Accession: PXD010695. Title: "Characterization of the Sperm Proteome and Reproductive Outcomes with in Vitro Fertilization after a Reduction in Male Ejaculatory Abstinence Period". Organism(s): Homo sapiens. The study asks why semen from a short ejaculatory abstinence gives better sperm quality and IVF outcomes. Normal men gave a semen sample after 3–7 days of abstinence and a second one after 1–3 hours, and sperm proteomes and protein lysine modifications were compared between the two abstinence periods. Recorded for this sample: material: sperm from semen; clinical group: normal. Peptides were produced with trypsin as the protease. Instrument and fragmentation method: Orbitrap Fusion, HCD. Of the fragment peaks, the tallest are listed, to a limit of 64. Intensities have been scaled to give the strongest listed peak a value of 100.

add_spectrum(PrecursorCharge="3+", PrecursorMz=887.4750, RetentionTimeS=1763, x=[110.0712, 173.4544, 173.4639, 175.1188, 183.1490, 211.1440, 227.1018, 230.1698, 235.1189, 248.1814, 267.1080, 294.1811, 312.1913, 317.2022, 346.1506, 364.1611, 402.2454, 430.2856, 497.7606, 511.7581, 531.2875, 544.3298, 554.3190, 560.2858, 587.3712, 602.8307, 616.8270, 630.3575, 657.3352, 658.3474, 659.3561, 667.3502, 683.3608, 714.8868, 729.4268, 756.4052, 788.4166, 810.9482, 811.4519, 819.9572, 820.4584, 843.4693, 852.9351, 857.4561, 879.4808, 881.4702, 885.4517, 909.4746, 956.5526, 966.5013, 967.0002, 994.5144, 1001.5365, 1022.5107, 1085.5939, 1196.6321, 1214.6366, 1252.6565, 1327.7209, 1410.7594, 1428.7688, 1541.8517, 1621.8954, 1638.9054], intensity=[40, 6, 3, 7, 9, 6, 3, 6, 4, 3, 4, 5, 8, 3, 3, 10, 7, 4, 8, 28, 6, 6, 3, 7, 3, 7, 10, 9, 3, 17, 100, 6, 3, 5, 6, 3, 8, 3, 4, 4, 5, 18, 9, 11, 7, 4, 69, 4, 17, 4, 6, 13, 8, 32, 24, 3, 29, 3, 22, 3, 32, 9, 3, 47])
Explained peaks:
175.1188: y(1)+
402.2454: y(3)+
531.2875: y(4)+
630.3575: y(5)+
729.4268: y(6)+
843.4693: y(7)+
956.5526: y(8)+
1085.5939: y(9)+
1214.6366: y(10)+
1327.7209: y(11)+
1428.7688: y(12)+
714.8868: y(12)++
1541.8517: y(13)+
1638.9054: y(14)+
819.9572: y(14)++
1001.5365: y(17)++
317.2022: b(1)+
430.2856: b(2)+
544.3298: b(3)+
659.3561: b(4)+
756.4052: b(5)+
885.4517: b(6)+
1022.5107: b(7)+
511.7581: b(7)++
560.2858: b(8)++
616.8270: b(9)++
667.3502: b(10)++
788.4166: b(12)++
852.9351: b(13)++
909.4746: b(14)++
966.5013: b(15)++
1196.6321: y(10)-H2O+
1410.7594: y(12)-H2O+
810.9482: y(14)-H2O++
879.4808: y(15)-H2O++
658.3474: b(10)-H2O++
857.4561: a(6)+
994.5144: a(7)+
881.4702: p-H2O+++
183.1490: int. PL-CO
211.1440: int. PL
227.1018: int. PE
235.1189: int. HP
267.1080: int. EH
294.1811: int. PLT-H2O
312.1913: int. PLT
346.1506: int. PEH-H2O
364.1611: int. PEH
554.3190: int. PLTLE
683.3608: int. PLTLEE
110.0712: immonium H
230.1698: cleaved tag
811.4519: y(14)-H2O++ iso1
820.4584: y(14)++ iso1
967.0002: b(15)++ iso1
ID: (tmt)-SINDPEHPLTLEELNVVEQVR
Conf.: near certain
Mods: a TMT 6/10/11-plex tag on the N-terminus
Elemental formula: C113[13C]4H191N30[15N]O39
Precursor mass error: +0.4 ppm
Bond coverage: 19 of 20
From protein: Cytosolic iron-sulfur assembly component 2B (CIAO2B, Q9Y3D0)
Protein positions: 52-72
Measured neutral mass: 2659.403 Da
Order not shown by the fragments: Q19-V20